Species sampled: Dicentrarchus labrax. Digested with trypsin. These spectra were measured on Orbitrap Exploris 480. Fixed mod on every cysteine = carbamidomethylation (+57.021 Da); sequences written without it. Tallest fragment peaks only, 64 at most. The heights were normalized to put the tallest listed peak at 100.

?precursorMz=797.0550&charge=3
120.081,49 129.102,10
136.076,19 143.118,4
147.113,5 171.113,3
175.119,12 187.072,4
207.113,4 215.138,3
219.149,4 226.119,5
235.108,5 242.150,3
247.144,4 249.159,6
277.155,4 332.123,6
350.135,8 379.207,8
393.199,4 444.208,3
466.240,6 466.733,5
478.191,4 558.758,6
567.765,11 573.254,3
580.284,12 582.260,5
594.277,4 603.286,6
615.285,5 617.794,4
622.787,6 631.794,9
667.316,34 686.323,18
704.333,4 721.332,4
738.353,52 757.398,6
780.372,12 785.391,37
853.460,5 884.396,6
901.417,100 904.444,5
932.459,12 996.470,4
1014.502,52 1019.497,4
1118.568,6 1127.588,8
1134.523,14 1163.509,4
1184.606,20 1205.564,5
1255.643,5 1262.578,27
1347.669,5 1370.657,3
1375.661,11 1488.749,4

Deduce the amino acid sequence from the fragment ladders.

Precursor (3+) at m/z 797.0550: neutral mass 2388.143 Da.

y series read C-terminus first; origin at water plus a proton (19.018):
y1 175.119: +156.101 = R
y3 379.207: +204.088 = a gap that fits F + G (order open)
y4 466.240: +87.033 = S
y5 580.284: +114.044 = N
y6 667.316: +87.032 = S
y7 738.353: +71.037 = A
y8 901.417: +163.064 = Y
y9 1014.502: +113.085 = L/I
y10 1127.588: +113.086 = L/I
y11 1184.606: +57.018 = G
y12 1255.643: +71.037 = A
Delta mass, final y ion to intact peptide (MH+): 1133.51 = a stretch that the mass alone does not identify

b-ion ladder, read starting at the N-terminus, from a single proton (1.007):
b(n) 615.285: +614.278 = a stretch that the mass alone does not identify
b(n) 686.323: +71.038 = A
b(n) 785.391: +99.068 = V
b(n) 932.459: +147.068 = F
b(n) 1019.497: +87.038 = S
b(n) 1134.523: +115.026 = D
b(n) 1205.564: +71.041 = A
b(n) 1262.578: +57.014 = G
b(n) 1375.661: +113.083 = L/I
b(n) 1488.749: +113.088 = L/I

So far the sequence reads <gap 614.278>AVFSDAGLLYASNS<gap 204.088>R, with masses in place of the unread parts. Leu and Ile weigh the same, so both are written L.

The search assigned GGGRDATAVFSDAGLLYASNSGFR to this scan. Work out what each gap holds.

614.278 Da is GGGRDAT, whose residues add up to 614.277.
204.088 Da is GF, whose residues add up to 204.090.
The peptide's calculated mass is 2388.146 Da.

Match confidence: confident
Fragment annotation: imm. F 120.08, imm. Y 136.08, AV-28 internal 143.12, AV internal 171.11, y1 175.12, DA internal 187.07, FS-28 internal 207.11, VF-28 internal 219.15, FS internal 235.11, AGL internal 242.15, VF internal 247.14, LY-28 internal 249.16, LY internal 277.16, FSD-18 internal 332.12, FSD internal 350.14, y3 379.21, b9^2 393.20, y4 466.24, b10^2 466.73, b12-18^2 558.76, b12^2 567.77, y5 580.28, b13-18^2 594.28, b13^2 603.29, b7 615.29, b14-18^2 622.79, b14^2 631.79, y6 667.32, b8 686.32, y7-17 721.33, y7 738.35, a9 757.40, b9 785.39, y8-17 884.40, y8 901.42, b10 932.46, y9 1014.50, b11 1019.50, y10 1127.59, b12 1134.52, y11 1184.61, b13 1205.56, y12 1255.64, b14 1262.58, a15 1347.67, b15 1375.66, b16 1488.75